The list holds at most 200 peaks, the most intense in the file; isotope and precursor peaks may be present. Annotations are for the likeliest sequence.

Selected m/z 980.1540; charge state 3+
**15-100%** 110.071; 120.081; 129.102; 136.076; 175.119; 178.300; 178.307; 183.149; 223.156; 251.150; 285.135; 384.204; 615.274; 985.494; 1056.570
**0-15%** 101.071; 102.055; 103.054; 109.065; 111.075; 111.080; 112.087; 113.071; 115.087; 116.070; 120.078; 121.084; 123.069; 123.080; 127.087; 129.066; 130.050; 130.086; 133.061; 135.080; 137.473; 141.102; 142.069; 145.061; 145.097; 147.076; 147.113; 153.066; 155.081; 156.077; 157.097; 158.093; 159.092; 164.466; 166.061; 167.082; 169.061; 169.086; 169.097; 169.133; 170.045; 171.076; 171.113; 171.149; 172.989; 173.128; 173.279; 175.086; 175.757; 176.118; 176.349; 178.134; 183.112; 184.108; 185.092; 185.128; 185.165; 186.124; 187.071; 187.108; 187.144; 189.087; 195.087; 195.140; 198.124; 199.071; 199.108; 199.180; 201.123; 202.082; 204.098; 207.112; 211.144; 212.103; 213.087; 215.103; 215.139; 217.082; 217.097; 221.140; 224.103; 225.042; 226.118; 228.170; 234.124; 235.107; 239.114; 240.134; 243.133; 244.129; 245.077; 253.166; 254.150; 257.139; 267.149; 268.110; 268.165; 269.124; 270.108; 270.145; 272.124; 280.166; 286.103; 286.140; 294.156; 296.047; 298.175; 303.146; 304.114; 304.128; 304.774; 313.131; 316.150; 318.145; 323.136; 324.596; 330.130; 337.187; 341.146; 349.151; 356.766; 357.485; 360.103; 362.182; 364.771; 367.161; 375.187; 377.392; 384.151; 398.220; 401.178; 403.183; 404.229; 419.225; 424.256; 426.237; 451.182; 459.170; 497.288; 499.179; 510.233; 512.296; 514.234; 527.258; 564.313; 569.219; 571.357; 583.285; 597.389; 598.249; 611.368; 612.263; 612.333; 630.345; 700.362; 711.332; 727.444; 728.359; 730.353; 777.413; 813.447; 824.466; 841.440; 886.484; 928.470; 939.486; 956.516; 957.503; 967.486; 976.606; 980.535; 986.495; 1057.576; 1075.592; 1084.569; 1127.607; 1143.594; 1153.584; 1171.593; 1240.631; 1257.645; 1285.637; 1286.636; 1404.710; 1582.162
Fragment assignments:
| m/z | ion |
|---|---|
| 147.076 | y1 |
| 204.098 | y2 |
| 583.285 | y5 |
| 730.353 | y6 |
| 957.503 | y8 |
| 1056.570 | y9 |
| 215.103 | b2 |
| 330.130 | b3 |
| 459.170 | b4 |
| 615.274 | b5 |
| 728.359 | b6 |
| 841.440 | b7 |
| 928.470 | b8 |
| 985.494 | b9 |
| 1084.569 | b10 |
| 1171.593 | b11 |
| 1285.637 | b12 |
| 129.066 | y1-18 |
| 130.050 | y1-17 |
| 187.071 | y2-17 |
| 598.249 | b5-17 |
| 711.332 | b6-17 |
| 967.486 | b9-18 |
| 1153.584 | b11-18 |
| 187.108 | a2 |
| 700.362 | a6 |
| 813.447 | a7 |
| 1143.594 | a11 |
| 1257.645 | a12 |
| 226.118 | internal SGV-18 |
| 244.129 | internal SGV |
| 286.103 | internal STD-18 |
| 304.114 | internal STD |
| 316.150 | internal TDV |
| 349.151 | internal SNF |
| 360.103 | internal DDE |
| 384.204 | internal VFH |
| 398.220 | internal FHI |
| 401.178 | internal DER |
| 403.183 | internal STDV |
| 451.182 | internal FSTD |
| 497.288 | internal VFHI |
| 512.296 | internal KVFH |
| 527.258 | internal FHIE |
| 101.071 | immonium Q |
| 102.055 | immonium E |
| 110.071 | immonium H |
| 112.087 | immonium R-17 |
| 120.081 | immonium F |
| 111.075 | immonium H+i |
| 121.084 | immonium F+i |
| 986.495 | b9+i |
| 1057.576 | y9+i |
| 1286.636 | b12+i |
Rank 1: VDDERIISGVSNFFSTDVKVFHIEGQ
How sure: 99%
Could also be: n/a
PTMs: none
Mass error: -3.6 ppm
Explained intensity: 38%
Cleavages seen: 17 of 25
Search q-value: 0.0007
Protein: Hemocyanin subunit 1 (A0A0U1ZVT9)
Position in protein: 651-676
Precursor neutral mass: 2937.440 Da
Order not fixed by the main ion series: V1-D2, F13-D17, K19-V20, H22-E24

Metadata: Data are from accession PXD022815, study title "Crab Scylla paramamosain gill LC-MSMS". Taxon: Scylla paramamosain. Proteolysis: trypsin. MS/MS on Orbitrap Fusion Lumos, fragmentation by HCD.